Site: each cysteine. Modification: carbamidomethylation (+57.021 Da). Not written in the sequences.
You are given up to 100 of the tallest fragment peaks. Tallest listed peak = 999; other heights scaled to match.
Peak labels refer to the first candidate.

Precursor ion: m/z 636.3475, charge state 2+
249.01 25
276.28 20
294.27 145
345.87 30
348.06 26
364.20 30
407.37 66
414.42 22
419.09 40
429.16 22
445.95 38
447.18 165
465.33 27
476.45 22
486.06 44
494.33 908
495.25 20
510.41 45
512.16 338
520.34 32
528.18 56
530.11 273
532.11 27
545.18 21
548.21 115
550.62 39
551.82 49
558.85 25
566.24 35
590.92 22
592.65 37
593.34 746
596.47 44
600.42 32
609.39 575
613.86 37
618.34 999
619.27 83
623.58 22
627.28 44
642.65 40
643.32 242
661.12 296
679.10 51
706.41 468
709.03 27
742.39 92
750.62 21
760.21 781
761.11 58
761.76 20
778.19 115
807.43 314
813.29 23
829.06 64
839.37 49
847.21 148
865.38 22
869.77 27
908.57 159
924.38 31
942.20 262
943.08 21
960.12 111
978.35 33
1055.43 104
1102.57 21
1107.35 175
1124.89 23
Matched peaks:
mz,ion
294.27,y2
407.37,y3
494.33,y4
593.34,y5
706.41,y6
807.43,y7
908.57,y8
1055.43,y9
364.20,b3
465.33,b4
566.24,b5
778.19,b7
865.38,b8
978.35,b9
276.28,y2-H2O
447.18,b4-H2O
548.21,b5-H2O
661.12,b6-H2O
847.21,b8-H2O
1107.35,b10-H2O
495.25,y4 iso1
Proposed peptide: ESFTTIVSIFK (99%)
Modified residues: none | Calculated mass: 1270.6809 Da | Explained intensity: 45% | Backbone bonds with an ion: 8 of 10

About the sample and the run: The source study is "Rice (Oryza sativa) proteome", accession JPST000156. The sample under study is from Oryza sativa. The sample: material: undifferentiated cultured cells; extract: tryptic digest. The digestion used trypsin. Instrument: LTQ Orbitrap. Fragment masses are of low resolution, good to about 0.5 m/z.